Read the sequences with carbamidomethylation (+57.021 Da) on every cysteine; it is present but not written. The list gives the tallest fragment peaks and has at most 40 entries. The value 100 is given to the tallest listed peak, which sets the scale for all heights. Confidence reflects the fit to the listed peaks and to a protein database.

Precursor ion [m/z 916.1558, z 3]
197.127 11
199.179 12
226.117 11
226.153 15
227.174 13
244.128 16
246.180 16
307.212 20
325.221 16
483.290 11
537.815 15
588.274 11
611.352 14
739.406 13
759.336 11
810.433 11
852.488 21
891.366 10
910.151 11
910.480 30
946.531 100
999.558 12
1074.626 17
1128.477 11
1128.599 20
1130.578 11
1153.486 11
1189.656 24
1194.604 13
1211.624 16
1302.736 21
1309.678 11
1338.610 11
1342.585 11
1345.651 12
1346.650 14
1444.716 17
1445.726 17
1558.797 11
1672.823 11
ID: KPVSAQQLFECGVLDKPTFNQLVK
Est. probability: 0.99
Bonds covered: 17 of 23; Species: Sparus aurata; Measured neutral mass: 2745.446 Da
Fragment annotation: 246.180 y2 +VK, 946.531 y8, 1074.626 y9 +K, 537.815 y9++, 1189.656 y10 +D, 1302.736 y11 +L, 1211.624 y21++, 1309.678 y23++ +PV, 226.153 b2 +KP, 325.221 b3 +V, 483.290 b5 +SA, 611.352 b6 +Q, 739.406 b7 +Q, 852.488 b8 +L, 999.558 b9 +F, 1128.599 b10 +E, 1345.651 b12 +CG, 1444.716 b13 +V, 1672.823 b15 +LD, 1130.578 b20++, 1194.604 b21++ +Q, 307.212 b3-H2O, 910.151 prec-H2O+++, 910.480 prec-NH3+++, 197.127 internal-PV, 244.128 internal-DK, 588.274 internal-PTFNQ, 1346.650 b12 13C, 1445.726 b13 13C

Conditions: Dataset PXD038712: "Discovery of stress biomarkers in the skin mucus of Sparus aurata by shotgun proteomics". Sampled organism(s): Sparus aurata. Sample details: material: skin mucus; treatment: hypoxia. The protein sample was treated with trypsin for digestion. Instrument | Q Exactive.